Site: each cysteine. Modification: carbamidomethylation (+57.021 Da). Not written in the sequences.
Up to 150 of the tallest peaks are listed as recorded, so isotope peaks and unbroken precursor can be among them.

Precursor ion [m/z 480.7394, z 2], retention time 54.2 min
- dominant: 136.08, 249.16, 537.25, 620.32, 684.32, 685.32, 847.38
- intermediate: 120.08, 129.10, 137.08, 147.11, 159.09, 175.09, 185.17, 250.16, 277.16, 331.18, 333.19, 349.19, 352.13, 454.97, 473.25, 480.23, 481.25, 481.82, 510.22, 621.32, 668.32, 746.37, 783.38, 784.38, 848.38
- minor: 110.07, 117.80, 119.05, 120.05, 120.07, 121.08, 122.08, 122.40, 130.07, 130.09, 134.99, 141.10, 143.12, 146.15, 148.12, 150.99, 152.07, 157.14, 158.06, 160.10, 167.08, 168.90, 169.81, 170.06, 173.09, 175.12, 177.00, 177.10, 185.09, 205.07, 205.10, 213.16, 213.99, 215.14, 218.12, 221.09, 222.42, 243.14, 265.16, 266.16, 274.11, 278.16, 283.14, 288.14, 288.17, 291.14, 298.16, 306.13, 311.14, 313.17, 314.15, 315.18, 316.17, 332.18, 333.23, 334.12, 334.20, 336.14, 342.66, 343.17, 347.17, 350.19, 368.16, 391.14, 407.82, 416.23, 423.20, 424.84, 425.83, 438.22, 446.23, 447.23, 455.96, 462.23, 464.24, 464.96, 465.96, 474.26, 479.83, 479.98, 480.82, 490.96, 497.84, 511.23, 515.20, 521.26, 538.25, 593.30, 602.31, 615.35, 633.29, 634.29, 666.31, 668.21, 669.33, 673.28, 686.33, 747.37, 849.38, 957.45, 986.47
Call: LYFGM[Oxidation]WK (0.99)
Mods: oxidation on M5
Chemical formula: C48H65N9O10S
Error: +7.0 ppm
Explained intensity: 77%
Measured neutral mass: 959.464 Da
Marked peaks: y1 (147.11), y2 (333.19), y4 (537.25), y5 (684.32), y5^2 (342.66), y6 (847.38), b2 (277.16), y1-H2O (129.10), y1-NH3 (130.09), y2-H2O (315.18), y2-NH3 (316.17), y3-CH4SO (416.23), y4-CH4SO (473.25), y5-CH4SO (620.32), y6-CH4SO (783.38), a2 (249.16), internal FG-CO (177.10), internal GM[Oxidation] (205.07), internal FG (205.10), internal YF-CO (283.14), internal M[Oxidation]W-CO (306.13), internal YF (311.14), internal M[Oxidation]W (334.12), internal FGM[Oxidation] (352.13), internal YFG (368.16), internal GM[Oxidation]W (391.14), internal YFGM[Oxidation] (515.20), F immonium (120.08), Y immonium (136.08), W immonium (159.09), F immonium isotope (121.08), Y immonium isotope (137.08), y1 isotope (148.12), W immonium isotope (160.10), a2 isotope (250.16), b2 isotope (278.16), y2 isotope (334.20), y5^2 isotope (343.17), y4-CH4SO isotope (474.26), y4 isotope (538.25), y5-CH4SO isotope (621.32), y5 isotope (685.32), y5 2nd isotope (686.33), y6-CH4SO isotope (784.38), y6 isotope (848.38), y6 2nd isotope (849.38)

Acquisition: Sampled organism(s): Homo sapiens. Fragment ions were generated by HCD.